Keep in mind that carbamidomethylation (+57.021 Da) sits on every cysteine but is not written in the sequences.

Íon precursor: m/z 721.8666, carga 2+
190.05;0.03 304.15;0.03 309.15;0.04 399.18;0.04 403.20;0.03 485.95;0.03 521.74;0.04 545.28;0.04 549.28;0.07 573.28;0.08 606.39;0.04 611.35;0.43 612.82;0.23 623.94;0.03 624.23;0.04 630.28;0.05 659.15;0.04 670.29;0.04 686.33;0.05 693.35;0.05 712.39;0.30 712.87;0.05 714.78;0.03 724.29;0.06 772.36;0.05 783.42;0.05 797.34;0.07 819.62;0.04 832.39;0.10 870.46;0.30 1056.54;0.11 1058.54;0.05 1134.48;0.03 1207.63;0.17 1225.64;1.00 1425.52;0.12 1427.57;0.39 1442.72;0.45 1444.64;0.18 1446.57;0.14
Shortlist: {"AFPAWSATPPIER": 0.99}
Formula: C68H99N17O18
Theoretical neutral mass: 1441.7354 Da
Precursor mass error: -11.6 ppm
Bonds covered: 7 of 12
Protein match: aldehyde dehydrogenase (NAD(+)) (PDIGIT_LOCUS13165, A0A9W4UQI7)
Residues: 58-70
Taxon: Periconia digitata
Order taken from the database: A1-F2, P3-A4, P9-I11, E12-R13
Fragment matches:
304.15	y2
611.35	y5
712.39	y6
783.42	y7
870.46	y8
1056.54	y9
612.82	y11++
573.28	b5
832.39	b8
545.28	a5
712.87	prec-H2O++
1442.72	prec

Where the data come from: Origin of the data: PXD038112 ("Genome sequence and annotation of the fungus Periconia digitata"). Species sampled: Periconia digitata. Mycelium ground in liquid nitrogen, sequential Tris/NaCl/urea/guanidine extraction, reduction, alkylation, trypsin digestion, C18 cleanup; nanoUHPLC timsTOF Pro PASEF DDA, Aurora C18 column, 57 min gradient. Recorded for this sample: strain: Y3 (CNCM I-4278); material: mycelium. The protease used was trypsin. Spectra were acquired on timsTOF Pro.